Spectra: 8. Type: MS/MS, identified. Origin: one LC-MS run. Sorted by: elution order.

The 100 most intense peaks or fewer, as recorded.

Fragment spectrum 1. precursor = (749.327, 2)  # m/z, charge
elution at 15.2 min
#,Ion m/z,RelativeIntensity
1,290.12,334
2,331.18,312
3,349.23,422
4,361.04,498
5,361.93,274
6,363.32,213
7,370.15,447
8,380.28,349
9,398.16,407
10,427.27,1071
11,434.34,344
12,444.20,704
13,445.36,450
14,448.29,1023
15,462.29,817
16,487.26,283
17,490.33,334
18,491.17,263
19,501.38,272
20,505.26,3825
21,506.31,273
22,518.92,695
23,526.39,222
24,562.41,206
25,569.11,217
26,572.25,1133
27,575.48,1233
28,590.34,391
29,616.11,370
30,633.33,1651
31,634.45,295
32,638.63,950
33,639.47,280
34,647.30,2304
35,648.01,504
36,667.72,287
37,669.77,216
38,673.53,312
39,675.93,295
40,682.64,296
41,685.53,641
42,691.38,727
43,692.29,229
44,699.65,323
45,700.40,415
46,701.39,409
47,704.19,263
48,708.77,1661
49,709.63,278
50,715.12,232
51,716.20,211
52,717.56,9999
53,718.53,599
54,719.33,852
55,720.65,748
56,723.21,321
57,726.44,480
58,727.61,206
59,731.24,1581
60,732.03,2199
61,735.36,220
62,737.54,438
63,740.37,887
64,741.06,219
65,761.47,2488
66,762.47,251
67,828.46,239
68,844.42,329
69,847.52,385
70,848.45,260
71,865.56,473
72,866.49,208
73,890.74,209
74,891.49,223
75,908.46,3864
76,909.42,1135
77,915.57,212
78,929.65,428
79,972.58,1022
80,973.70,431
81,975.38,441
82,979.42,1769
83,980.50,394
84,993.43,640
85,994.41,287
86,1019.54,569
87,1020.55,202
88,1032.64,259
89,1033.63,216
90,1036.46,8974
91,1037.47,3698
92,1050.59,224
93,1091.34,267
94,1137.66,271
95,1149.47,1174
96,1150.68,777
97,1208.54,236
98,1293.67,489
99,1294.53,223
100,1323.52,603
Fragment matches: y2 +DR = 290.12, y4 +SA = 448.29, y5 +G = 505.26, y6 +Q = 633.33, y7 +Q = 761.47, y8 +M[Oxidation] = 908.46, y9 +A = 979.42, y10 +G = 1036.46, y11 +I = 1149.47, y11(2+) = 575.48, y13 +GS = 1293.67, y13(2+) = 647.30, b4 = 349.23, b5 +I = 462.29, b7 +GA = 590.34, b10 +M[Oxidation]QQ = 993.43, b11 +G = 1050.59, b13 +SA = 1208.54, b14 +D = 1323.52, y5-H2O = 487.26, b4-H2O = 331.18, b5-H2O = 444.20, b7-H2O = 572.25, b8-H2O = 719.33, b10-H2O = 975.38, precursor-H2O(2+) = 740.37, y5+i = 506.31, y6+i = 634.45, y7+i = 762.47, y8+i = 909.42, y9+i = 980.50, b10+i = 994.41, y10+i = 1037.47, y13+i = 1294.53
Rank 1: GM[Oxidation]GSIGAM[Oxidation]QQGSADR (0.99)
Matched intensity: 53% | Bond coverage: 11 of 14 | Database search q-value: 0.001

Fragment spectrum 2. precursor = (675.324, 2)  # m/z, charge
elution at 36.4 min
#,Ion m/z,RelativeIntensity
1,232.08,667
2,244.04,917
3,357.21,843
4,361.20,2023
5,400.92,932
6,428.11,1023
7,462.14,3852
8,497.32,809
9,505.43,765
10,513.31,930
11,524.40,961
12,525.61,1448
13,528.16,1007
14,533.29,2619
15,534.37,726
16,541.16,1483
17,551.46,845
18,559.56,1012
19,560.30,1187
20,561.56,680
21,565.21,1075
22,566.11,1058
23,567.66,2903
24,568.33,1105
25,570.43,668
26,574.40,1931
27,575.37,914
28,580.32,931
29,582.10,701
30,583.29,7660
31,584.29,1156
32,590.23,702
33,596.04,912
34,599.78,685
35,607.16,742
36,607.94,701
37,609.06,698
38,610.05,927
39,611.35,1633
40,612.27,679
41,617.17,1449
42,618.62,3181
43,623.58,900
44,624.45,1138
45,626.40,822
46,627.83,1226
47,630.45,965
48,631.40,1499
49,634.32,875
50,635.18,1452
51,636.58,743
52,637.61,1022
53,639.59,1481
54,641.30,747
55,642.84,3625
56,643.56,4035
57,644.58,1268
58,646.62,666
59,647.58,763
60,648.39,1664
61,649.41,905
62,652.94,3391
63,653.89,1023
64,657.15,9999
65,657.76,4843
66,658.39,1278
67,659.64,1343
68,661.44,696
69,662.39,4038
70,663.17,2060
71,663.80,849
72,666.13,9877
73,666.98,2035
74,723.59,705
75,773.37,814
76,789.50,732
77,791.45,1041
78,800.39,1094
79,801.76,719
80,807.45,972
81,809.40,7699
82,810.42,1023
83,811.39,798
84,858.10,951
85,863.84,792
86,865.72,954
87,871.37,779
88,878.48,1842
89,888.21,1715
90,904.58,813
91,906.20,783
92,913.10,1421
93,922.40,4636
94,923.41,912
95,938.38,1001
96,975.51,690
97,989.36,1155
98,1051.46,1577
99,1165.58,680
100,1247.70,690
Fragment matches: y2 +GR = 232.08, y3 +E = 361.20, y4 +T = 462.14, y5 +A = 533.29, y6 +E = 662.39, y7 +M[Oxidation] = 809.40, y8 +L = 922.40, y9 +E = 1051.46, y10 +N = 1165.58, y10(2+) = 583.29, y11(2+) +A = 618.62, b4 = 428.11, b5 +L = 541.16, b8 +M[Oxidation]EA = 888.21, b9 +T = 989.36, b5-NH3 = 524.40, b7-NH3 = 800.39, b8-NH3 = 871.37, a5 = 513.31, precursor-H2O(2+) = 666.13, y5+i = 534.37, y7+i = 810.42, y8+i = 923.41
Rank 1: LANELM[Oxidation]EATEGR (0.99)
Matched intensity: 37% | Bond coverage: 10 of 11 | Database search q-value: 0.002

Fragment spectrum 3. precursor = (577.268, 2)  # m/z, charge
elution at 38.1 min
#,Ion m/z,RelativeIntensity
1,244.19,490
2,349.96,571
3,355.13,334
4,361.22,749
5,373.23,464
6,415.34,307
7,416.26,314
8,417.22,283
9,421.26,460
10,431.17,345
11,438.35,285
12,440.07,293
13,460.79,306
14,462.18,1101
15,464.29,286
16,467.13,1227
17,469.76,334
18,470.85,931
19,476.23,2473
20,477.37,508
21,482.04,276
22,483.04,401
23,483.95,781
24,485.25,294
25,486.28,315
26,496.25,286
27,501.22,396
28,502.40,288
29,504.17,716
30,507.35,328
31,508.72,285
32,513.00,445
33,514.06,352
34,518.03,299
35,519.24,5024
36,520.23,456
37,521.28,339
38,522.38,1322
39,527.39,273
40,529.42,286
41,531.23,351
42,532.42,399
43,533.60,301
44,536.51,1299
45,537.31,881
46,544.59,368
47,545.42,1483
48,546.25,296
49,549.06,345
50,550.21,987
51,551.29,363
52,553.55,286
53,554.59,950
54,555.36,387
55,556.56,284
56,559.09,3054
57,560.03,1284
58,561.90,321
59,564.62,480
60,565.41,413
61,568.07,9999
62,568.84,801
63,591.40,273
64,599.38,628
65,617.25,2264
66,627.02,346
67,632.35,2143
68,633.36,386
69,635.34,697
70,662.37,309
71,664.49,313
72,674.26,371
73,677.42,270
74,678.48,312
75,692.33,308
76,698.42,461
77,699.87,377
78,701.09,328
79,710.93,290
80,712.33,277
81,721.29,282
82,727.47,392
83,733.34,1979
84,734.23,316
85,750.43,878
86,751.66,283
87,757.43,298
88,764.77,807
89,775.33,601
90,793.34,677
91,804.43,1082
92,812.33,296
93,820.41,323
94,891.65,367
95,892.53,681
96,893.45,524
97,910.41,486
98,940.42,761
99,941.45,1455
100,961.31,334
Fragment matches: y2 +WR = 361.22, y3 +T = 462.18, y4 +G = 519.24, y5 +I = 632.35, y6 +T = 733.34, y7 +A = 804.43, y8(2+) +M[Oxidation] = 476.23, b6 = 635.34, b7 +G = 692.33, b8 +T = 793.34, y4-H2O = 501.22, b5-H2O = 504.17, b6-H2O = 617.25, b7-H2O = 674.26, b8-H2O = 775.33, precursor-H2O(2+) = 568.07, y4+i = 520.23, y5+i = 633.36, y6+i = 734.23
Rank 1: SDM[Oxidation]ATIGTWR (0.99)
Matched intensity: 43% | Bond coverage: 7 of 9 | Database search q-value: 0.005

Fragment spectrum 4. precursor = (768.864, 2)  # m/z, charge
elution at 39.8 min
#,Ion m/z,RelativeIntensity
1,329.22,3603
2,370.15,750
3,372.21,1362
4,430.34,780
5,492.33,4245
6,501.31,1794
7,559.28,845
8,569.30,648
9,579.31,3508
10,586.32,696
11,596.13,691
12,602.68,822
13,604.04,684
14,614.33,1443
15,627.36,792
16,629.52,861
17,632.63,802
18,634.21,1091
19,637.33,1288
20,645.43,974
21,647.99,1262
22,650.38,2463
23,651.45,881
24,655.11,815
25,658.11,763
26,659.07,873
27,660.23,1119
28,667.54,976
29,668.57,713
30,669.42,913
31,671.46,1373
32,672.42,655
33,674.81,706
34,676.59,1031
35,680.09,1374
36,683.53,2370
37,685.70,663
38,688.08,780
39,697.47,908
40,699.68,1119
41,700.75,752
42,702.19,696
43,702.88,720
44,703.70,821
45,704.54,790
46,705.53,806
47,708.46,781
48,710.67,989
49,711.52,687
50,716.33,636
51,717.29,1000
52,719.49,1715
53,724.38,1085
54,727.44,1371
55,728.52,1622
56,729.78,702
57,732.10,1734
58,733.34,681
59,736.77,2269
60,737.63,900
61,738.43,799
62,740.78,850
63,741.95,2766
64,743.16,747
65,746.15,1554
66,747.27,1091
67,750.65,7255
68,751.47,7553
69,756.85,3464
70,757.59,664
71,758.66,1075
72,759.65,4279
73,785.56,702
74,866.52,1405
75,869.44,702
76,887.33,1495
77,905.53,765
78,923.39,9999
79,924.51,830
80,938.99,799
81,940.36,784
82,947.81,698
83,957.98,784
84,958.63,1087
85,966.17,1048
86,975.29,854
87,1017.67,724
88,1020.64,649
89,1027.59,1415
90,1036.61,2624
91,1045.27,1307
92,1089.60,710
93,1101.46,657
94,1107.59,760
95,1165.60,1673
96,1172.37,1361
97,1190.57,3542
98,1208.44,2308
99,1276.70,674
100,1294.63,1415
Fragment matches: y3 +PGR = 329.22, y4 +Y = 492.33, y5 +S = 579.31, y6 +A = 650.38, y7 +T = 751.47, y8 +D = 866.52, y9 +G = 923.39, y10 +L = 1036.61, y11 +E = 1165.60, y12 +E = 1294.63, y12(2+) = 647.99, b3 +IEE = 372.21, b4 +E = 501.31, b5 +L = 614.33, b6 +G = 671.46, b8 +DT = 887.33, b11 +ASY = 1208.44, y9-H2O = 905.53, y12-H2O = 1276.70, b8-H2O = 869.44, b10-H2O = 1027.59, b11-H2O = 1190.57, a5 = 586.32, precursor-H2O(2+) = 759.65, y6+i = 651.45, b6+i = 672.42, y9+i = 924.51
Rank 1: IEEELGDTASYPGR (0.99)
Matched intensity: 44% | Bond coverage: 10 of 13 | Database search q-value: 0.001

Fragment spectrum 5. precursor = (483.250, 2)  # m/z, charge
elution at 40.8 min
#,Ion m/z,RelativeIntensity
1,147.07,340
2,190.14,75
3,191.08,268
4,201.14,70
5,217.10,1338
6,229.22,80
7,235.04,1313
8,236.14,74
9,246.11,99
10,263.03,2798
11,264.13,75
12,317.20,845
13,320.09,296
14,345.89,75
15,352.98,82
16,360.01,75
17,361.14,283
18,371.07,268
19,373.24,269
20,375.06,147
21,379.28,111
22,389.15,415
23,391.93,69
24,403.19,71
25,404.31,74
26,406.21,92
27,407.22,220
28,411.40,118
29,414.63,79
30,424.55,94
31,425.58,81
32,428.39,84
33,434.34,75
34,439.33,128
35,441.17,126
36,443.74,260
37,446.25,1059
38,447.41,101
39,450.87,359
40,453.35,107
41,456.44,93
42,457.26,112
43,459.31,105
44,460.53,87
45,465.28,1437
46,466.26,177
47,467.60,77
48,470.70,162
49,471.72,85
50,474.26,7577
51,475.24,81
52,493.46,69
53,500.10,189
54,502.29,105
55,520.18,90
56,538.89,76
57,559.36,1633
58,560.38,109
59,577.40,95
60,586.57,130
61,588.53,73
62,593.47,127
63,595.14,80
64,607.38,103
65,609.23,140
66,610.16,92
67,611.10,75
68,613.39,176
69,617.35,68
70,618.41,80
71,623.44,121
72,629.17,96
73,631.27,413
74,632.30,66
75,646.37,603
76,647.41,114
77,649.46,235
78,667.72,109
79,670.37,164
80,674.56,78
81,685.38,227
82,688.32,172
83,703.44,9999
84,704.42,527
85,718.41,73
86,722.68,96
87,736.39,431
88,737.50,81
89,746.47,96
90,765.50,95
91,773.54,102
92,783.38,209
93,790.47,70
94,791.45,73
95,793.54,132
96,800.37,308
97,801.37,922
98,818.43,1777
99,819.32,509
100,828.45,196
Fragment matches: y1 +K = 147.07, y3 +GI = 317.20, y4 +E = 446.25, y5 +L = 559.36, y6 +S = 646.37, y7 +G = 703.44, y8 +D = 818.43, b2 +FD = 263.03, b3 +G = 320.09, b4 +S = 407.22, y7-H2O = 685.38, y8-H2O = 800.37, b4-H2O = 389.15, b6-H2O = 631.27, a2 = 235.04, b8-H2O or y8-NH3 = 801.37, precursor-H2O(2+) = 474.26, y4+i = 447.41, y5+i = 560.38, b6-H2O+i = 632.30, y6+i = 647.41, y7+i = 704.42
Rank 1: FDGSLEGIK (0.99)
Matched intensity: 72% | Bond coverage: 7 of 8 | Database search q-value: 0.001

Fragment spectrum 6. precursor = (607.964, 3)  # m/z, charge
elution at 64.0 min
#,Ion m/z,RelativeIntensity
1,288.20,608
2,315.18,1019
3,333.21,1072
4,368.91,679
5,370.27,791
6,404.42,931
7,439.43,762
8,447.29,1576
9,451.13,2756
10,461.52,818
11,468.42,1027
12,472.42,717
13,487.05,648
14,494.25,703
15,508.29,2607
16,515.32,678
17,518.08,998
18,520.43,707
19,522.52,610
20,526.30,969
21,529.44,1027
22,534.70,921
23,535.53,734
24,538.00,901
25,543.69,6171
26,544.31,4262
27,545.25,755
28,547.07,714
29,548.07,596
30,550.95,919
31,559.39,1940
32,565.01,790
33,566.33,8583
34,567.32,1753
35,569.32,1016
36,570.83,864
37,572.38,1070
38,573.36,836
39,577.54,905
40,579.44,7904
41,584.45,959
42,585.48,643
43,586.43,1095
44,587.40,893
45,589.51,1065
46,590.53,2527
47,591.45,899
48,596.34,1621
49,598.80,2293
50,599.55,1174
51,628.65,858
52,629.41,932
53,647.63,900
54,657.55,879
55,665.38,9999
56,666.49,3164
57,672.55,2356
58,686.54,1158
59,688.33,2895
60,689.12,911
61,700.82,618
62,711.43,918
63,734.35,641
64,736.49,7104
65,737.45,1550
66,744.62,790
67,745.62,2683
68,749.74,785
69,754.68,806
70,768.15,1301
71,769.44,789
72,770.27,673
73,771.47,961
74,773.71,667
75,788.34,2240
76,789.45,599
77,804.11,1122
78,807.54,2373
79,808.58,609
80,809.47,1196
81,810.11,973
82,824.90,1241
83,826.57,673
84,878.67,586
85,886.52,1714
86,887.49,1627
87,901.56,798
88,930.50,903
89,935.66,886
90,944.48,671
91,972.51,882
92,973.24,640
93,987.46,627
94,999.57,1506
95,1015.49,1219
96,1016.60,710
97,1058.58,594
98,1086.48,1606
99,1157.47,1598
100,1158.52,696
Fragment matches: y2 +LR = 288.20, y3 +Y = 451.13, y4 +D = 566.33, y5 +V = 665.38, y6 +A = 736.49, y6(2+) = 368.91, y7 +A = 807.54, y7(2+) = 404.42, y8 +A = 878.67, y9 +G = 935.66, y9(2+) = 468.42, y10(2+) +V = 518.08, y13(2+) +PDE = 688.33, y14(2+) +N = 745.62, y15(2+) +Q = 809.47, b3 +GFQ = 333.21, b4 +N = 447.29, b5 +P = 544.31, b7 +DE = 788.34, b9 +VG = 944.48, b10 +A = 1015.49, b10(2+) = 508.29, b11 +A = 1086.48, b11(2+) = 543.69, b12 +A = 1157.47, b12(2+) = 579.44, b14(2+) +VD = 686.54, b15(2+) +Y = 768.15, b3-H2O = 315.18, b5-H2O = 526.30, b5+i = 545.25, y4+i = 567.32, y5+i = 666.49, y6+i = 737.45, y7+i = 808.58, b12+i = 1158.52
Rank 1: GFQNPDEVGAAAVDYLR (0.99)
Matched intensity: 58% | Bond coverage: 13 of 16 | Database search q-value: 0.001

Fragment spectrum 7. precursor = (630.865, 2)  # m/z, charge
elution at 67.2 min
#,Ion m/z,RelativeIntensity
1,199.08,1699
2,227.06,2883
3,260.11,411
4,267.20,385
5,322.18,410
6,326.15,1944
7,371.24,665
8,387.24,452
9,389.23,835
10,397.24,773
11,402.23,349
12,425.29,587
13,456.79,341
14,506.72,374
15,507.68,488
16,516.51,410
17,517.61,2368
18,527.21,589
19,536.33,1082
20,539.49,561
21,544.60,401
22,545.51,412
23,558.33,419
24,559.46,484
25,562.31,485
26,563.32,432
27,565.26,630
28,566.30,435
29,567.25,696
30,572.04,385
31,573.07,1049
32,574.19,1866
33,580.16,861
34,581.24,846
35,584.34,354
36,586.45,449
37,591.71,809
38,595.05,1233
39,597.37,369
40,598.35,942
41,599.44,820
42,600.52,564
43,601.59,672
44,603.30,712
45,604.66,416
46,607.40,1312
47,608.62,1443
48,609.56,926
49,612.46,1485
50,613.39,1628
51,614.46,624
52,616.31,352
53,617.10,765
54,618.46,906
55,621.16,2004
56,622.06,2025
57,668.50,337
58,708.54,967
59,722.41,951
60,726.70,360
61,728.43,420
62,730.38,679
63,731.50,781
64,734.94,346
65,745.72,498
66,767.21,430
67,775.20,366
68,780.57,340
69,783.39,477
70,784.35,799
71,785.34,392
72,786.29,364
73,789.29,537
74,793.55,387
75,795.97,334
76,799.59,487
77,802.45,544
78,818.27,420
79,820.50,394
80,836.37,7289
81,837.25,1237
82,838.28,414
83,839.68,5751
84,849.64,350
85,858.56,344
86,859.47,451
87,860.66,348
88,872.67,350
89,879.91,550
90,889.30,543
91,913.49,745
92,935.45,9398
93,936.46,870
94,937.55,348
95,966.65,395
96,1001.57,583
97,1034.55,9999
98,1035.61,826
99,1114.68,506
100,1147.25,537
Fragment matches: y2 +LK = 260.11, y3 +E = 389.23, y4 +F = 536.33, y5 +A = 607.40, y6 +D = 722.41, y7 +N = 836.37, y8 +V = 935.45, y9 +V = 1034.55, b2 +LL = 227.06, b3 +V = 326.15, b4 +V = 425.29, b9 = 1001.57, b10 +L = 1114.68, y3-H2O = 371.24, a2 = 199.08, a4 = 397.24, precursor-H2O(2+) = 622.06, y7+i = 837.25, y8+i = 936.46, y9+i = 1035.61
Rank 1: LLVVNDAFELK (0.99)
Matched intensity: 45% | Bond coverage: 9 of 10

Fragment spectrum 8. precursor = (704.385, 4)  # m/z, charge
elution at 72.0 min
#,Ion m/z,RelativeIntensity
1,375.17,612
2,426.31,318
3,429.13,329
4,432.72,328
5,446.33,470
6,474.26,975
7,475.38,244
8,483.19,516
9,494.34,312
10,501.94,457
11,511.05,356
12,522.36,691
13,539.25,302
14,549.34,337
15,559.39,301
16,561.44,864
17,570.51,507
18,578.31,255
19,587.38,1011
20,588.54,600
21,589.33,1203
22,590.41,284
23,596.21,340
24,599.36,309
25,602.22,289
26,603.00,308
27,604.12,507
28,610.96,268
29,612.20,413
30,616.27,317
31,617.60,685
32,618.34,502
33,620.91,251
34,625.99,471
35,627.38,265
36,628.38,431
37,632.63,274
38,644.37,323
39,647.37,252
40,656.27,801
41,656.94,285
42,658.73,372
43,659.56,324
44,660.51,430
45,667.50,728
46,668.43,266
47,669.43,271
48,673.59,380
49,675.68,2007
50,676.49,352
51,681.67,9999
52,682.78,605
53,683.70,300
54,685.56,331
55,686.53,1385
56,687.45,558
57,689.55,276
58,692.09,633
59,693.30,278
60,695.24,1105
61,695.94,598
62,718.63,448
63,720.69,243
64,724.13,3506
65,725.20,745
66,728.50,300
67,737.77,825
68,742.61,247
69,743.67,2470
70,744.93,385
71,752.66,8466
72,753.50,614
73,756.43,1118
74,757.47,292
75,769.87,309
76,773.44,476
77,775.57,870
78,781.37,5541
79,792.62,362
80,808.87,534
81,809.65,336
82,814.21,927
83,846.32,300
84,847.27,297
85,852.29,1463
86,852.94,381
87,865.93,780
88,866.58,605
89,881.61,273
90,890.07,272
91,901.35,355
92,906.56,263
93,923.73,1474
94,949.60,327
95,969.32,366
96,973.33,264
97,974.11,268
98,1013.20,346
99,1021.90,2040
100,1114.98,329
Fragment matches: y4 = 522.36, y9(2+) = 561.44, y12(2+) +PVE = 724.13, y13(2+) +G = 752.66, y16(2+) +DNL = 923.73, y18(2+) +PV = 1021.90, y18(3+) = 681.67, y21(3+) +LGE = 781.37, y22(3+) +V = 814.21, b3 +IFN = 375.17, b4 +V = 474.26, b5 +L = 587.38, b6 +G = 644.37, b7 +E = 773.44, b12(2+) = 656.27, b7-NH3 = 756.43, y20(3+) or y13-H2O(2+) = 743.67, y23(3+) or b8-H2O = 852.29, b4+i = 475.38, b7-NH3+i = 757.47
Rank 1: IFNVLGEPVDNLGPVETEQKLPIHR (0.99)
Matched intensity: 55% | Bond coverage: 10 of 24 | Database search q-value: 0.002

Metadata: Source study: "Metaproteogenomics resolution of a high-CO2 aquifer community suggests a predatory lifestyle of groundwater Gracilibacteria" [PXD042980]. Conditions of this sample: organism: groundwater microbial community; material: filtered groundwater biomass; setting: high-CO2 cold-water geyser groundwater; extract: SDS protein extract, in-gel tryptic digest. Enzyme: trypsin. Fragmentation by CID; spectra measured on LTQ Orbitrap Elite. Fragment masses are of low resolution, good to about 0.5 m/z.